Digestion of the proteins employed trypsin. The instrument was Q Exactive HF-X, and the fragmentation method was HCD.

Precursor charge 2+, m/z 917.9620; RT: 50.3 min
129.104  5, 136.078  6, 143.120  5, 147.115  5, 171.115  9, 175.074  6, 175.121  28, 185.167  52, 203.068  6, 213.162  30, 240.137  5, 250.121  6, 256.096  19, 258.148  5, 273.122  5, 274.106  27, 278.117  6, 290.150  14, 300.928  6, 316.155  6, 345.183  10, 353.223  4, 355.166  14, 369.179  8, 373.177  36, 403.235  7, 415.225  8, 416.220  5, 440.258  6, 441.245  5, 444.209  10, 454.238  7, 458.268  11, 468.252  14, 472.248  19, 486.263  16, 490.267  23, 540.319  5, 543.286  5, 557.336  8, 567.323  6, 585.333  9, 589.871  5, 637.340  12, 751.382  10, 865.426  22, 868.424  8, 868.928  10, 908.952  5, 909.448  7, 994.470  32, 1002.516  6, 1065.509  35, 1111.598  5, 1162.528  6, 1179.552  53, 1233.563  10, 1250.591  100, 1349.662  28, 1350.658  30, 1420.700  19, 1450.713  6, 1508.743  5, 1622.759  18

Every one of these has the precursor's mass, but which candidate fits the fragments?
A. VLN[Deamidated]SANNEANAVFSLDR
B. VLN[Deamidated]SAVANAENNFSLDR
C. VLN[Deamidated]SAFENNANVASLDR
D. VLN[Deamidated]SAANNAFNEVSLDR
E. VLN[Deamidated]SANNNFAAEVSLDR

B
The number of matched b and y ions is 12 for A, 19 for B, 11 for C, 11 for D and 11 for E.

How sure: 98%
Peak assignments: 175.121 y1; 290.150 y2; 403.235 y3; 490.267 y4; 637.340 y5; 751.382 y6; 865.426 y7; 994.470 y8; 1065.509 y9; 1179.552 y10; 1250.591 y11; 1349.662 y12; 1420.700 y13; 1622.759 y15; 868.424 y16++; 213.162 b2; 415.225 b4; 486.263 b5; 585.333 b6; 273.122 y2-NH3; 1162.528 y10-NH3; 1233.563 y11-NH3; 468.252 b5-H2O; 567.323 b6-H2O; 185.167 a2; 458.268 a5; 557.336 a6; 908.952 prec-H2O++; 909.448 prec-NH3++; 143.120 AV-CO internal; 171.115 AV internal; 175.074 N[Deamidated]S-CO internal; 203.068 N[Deamidated]S internal; 240.137 SAV-H2O internal; 256.096 N[Deamidated]SA-H2O internal; 258.148 SAV internal; 274.106 N[Deamidated]SA internal; 316.155 LN[Deamidated]S internal; 373.177 N[Deamidated]SAV internal; 868.928 y16++ M+1; 1350.658 y12 M+1